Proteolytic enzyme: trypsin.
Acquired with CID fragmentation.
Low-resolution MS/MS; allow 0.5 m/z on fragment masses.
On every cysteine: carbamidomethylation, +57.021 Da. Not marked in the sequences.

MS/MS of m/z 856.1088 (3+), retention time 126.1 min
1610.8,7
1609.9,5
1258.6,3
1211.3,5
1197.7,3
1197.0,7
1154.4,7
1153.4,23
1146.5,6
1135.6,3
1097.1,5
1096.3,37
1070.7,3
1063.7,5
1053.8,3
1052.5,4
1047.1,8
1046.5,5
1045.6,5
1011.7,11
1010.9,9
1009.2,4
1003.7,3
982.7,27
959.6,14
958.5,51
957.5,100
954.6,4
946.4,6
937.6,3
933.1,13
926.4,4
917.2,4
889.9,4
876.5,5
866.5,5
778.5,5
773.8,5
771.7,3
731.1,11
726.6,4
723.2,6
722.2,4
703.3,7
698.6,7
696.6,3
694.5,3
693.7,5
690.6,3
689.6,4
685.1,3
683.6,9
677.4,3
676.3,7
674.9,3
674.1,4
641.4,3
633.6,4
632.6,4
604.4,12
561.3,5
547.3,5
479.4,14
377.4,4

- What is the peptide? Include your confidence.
  LSQIGAWASHQSETIPALDWLSR
Confidence: 99%
Alternative assignments: n/a

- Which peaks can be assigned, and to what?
  479.4  y8++
561.3  y4
604.4  y16+++
676.3  y5
677.4  y5 isotope
694.5  y12++
698.6  b13++
957.5  y8
958.5  y8 isotope
1003.7  b19++
1052.5  y9-H2O
1070.7  y9
1096.3  b20++
1153.4  b21++
1609.9  b15

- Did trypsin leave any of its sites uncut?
  No site was missed.